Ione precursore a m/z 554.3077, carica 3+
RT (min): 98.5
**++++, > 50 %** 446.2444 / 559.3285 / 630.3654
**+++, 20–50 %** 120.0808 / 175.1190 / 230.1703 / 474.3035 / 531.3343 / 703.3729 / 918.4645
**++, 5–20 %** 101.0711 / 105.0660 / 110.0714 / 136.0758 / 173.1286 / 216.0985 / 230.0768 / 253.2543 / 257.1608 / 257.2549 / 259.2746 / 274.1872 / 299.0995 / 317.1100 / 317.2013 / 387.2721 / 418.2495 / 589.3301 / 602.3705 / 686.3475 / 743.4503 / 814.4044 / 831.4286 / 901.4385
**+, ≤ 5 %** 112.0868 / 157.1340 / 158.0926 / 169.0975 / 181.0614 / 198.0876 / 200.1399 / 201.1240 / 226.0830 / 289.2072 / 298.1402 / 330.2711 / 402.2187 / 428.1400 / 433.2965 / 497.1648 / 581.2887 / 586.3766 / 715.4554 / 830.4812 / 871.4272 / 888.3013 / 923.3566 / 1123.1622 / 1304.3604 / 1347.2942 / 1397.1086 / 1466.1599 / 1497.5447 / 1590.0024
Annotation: 175.1190 y1, 274.1872 y2, 387.2721 y3, 474.3035 y4, 589.3301 y5, 703.3729 y6, 831.4286 y7, 918.4645 y8, 317.2013 b1, 446.2444 b2, 559.3285 b3, 630.3654 b4, 743.4503 b5, 830.4812 b6, 158.0926 y1-NH3, 257.1608 y2-NH3, 686.3475 y6-NH3, 814.4044 y7-NH3, 901.4385 y8-NH3, 289.2072 a1, 418.2495 a2, 531.3343 a3, 602.3705 a4, 715.4554 a5, 173.1286 int. LS-CO, 198.0876 int. SQ-H2O, 201.1240 int. LS, 216.0985 int. SQ, 230.0768 int. ND, 299.0995 int. NDS-H2O, 317.1100 int. NDS, 101.0711 imm. Q, 112.0868 imm. R-NH3, 230.1703 whole tag
Putative peptide: [TMT6plex]-SEIALSQNDSIVR
ID confidence: secure, 99%
Other candidates: none in contention
Calculated mass: 1659.8995 Da
Error: +1.1 ppm
Share of listed intensity explained: 80%
Bond coverage: 12 of 12
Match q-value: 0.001
Species: Mytilus galloprovincialis
Observed mass: 1659.901 Da
Order not fixed by the main ion series: none

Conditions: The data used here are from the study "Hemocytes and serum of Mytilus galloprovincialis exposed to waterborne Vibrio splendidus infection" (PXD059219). Species sampled: Mytilus galloprovincialis. Mediterranean mussels were challenged with waterborne Vibrio splendidus for 24 hours and hemolymph proteomes were compared with unchallenged controls. Hemocytes and serum were analysed separately, each as a TMT 10-plex of 5 control and 5 infected pools, fractionated into 8 high-pH fractions. Sample details: run type: fraction series; material: hemocytes; tmt mix: 5 control and 5 Vibrio splendidus infected pools; fraction: high pH fraction 3. The digest was prepared with trypsin. Instrument for these spectra: LTQ Orbitrap Elite.